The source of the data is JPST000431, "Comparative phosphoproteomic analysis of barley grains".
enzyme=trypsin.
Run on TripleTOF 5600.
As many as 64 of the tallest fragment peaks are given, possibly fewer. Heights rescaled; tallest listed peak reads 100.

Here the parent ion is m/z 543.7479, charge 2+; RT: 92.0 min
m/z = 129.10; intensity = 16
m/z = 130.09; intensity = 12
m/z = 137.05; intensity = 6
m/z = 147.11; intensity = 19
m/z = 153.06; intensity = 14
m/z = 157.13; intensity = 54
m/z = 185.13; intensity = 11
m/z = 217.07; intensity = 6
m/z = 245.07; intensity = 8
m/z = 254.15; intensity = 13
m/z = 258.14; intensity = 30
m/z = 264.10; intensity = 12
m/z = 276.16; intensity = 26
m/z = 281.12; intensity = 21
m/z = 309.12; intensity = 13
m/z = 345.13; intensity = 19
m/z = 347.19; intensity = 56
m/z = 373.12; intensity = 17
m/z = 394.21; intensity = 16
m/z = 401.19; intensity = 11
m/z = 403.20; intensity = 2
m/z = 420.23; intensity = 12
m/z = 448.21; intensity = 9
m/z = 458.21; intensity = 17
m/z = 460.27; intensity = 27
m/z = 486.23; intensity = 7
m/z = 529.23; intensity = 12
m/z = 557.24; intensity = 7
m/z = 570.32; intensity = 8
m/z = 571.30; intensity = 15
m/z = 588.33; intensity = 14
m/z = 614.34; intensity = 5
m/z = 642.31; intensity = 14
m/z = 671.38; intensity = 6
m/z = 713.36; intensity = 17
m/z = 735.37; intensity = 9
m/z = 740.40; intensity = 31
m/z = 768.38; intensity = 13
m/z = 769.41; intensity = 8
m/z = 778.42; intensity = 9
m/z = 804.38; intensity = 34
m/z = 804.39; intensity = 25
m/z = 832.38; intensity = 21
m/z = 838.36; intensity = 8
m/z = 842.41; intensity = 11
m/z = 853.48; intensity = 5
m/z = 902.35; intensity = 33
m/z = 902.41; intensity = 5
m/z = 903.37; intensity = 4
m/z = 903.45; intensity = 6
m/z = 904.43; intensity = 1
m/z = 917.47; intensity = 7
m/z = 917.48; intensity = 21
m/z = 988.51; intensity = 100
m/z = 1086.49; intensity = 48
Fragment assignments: [(147.11, "y1"), (276.16, "y2"), (347.19, "y3"), (460.27, "y4"), (588.33, "y5"), (735.37, "y6"), (185.13, "b2"), (130.09, "y1-17"), (258.14, "y2-18"), (570.32, "y5-18"), (804.39, "y7-98"), (917.48, "y8-98"), (254.15, "b3-98"), (529.23, "b5-98"), (713.36, "b7-98"), (842.41, "b8-98"), (157.13, "a2"), (1086.49, "precursor")]
Suggested sequence: ALS(+79.97)M(+15.99)QLAEK (almost certain)
Explained intensity: 43% | Backbone bonds with an ion: 7 of 8 | Neutral mass: 1085.481 Da